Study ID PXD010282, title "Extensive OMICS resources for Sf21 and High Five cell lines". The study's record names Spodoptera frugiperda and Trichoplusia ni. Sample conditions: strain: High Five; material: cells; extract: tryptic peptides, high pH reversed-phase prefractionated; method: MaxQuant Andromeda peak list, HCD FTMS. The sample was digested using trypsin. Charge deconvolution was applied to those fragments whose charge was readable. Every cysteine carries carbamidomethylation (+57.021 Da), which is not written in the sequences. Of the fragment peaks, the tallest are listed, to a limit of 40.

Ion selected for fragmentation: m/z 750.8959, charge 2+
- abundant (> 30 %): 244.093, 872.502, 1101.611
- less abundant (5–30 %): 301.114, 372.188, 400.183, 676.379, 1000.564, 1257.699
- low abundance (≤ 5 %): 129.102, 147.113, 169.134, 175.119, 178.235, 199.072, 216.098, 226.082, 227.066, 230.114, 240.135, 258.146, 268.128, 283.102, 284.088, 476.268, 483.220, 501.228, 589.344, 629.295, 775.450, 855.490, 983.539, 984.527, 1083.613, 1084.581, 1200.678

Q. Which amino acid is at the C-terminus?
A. Arginine, R.

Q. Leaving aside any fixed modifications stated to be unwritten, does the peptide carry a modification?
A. No.

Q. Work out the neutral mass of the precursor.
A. Neutral mass: 1499.777 Da; formula: (m/z − 1.00728) × 2.

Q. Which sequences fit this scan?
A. NEGVTQPVSLGMLR 99%

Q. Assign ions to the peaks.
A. 175.119 y(1); 216.098 a(2); 226.082 b(2)-H2O; 227.066 b(2)-NH3; 230.114 TQ internal; 240.135 GVT-H2O internal; 244.093 b(2); 258.146 GVT internal; 283.102 b(3)-H2O; 284.088 b(3)-NH3; 301.114 b(3); 372.188 a(4); 400.183 b(4); 476.268 y(4); 483.220 b(5)-H2O; 501.228 b(5); 589.344 y(5); 629.295 b(6); 676.379 y(6); 775.450 y(7); 872.502 y(8); 983.539 y(9)-NH3; 1000.564 y(9); 1084.581 y(10)-NH3; 1101.611 y(10); 1200.678 y(11); 1257.699 y(12)

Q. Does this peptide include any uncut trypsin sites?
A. None were missed.